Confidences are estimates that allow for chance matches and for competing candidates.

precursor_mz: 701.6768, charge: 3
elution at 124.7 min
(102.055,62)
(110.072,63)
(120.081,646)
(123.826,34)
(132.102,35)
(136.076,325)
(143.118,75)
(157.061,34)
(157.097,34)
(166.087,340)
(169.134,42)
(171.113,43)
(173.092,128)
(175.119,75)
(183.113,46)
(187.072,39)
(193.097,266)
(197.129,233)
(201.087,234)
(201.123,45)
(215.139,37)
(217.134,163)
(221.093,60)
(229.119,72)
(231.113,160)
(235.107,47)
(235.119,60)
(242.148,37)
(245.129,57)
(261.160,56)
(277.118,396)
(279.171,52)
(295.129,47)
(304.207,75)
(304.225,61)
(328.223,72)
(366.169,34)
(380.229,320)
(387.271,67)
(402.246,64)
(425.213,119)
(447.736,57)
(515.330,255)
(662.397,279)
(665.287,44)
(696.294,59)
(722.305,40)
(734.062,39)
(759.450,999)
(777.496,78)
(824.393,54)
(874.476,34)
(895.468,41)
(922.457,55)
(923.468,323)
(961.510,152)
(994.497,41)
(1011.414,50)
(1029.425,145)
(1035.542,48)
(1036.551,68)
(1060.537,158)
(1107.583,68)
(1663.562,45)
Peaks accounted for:
y1 175.119
y3 402.246
y4 515.330
y5 662.397
y6 759.450
y6++ 380.229
y7 874.476
y8 961.510
b2 221.093
b10 1029.425
b10-H2O 1011.414
a2 193.097
int. GI-CO 143.118
int. GI 171.113
int. IS-H2O 183.113
int. IS 201.123
int. PF-CO 217.134
int. LQ 242.148
int. PF 245.129
int. FL 261.160
int. PEHDVS 665.287
immonium E 102.055
immonium H 110.072
immonium F 120.081
immonium Y 136.076
Sequence: GYSPEHDVSGISDPFLQVR
Probability: 99%
Close rivals: -
Calculated monoisotopic mass: 2102.0069 Da; Matched intensity: 55%; Backbone bonds with an ion: 9 of 18; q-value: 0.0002; Observed mass: 2102.009 Da; Termini: one end was not made by the enzyme; Residues the ladder does not order: G1-Y2, S3-G10, Q17-V18

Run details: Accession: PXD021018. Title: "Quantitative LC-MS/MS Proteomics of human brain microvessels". The biological material was derived from Homo sapiens. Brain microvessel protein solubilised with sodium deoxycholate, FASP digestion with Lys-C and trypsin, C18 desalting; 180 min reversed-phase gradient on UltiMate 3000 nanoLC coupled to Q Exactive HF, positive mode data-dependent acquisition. The sample: material: brain microvessels; extract: tryptic peptides (FASP). Proteolysis was carried out with trypsin. The measurements used Q Exactive HF as the mass spectrometer and HCD for fragmentation.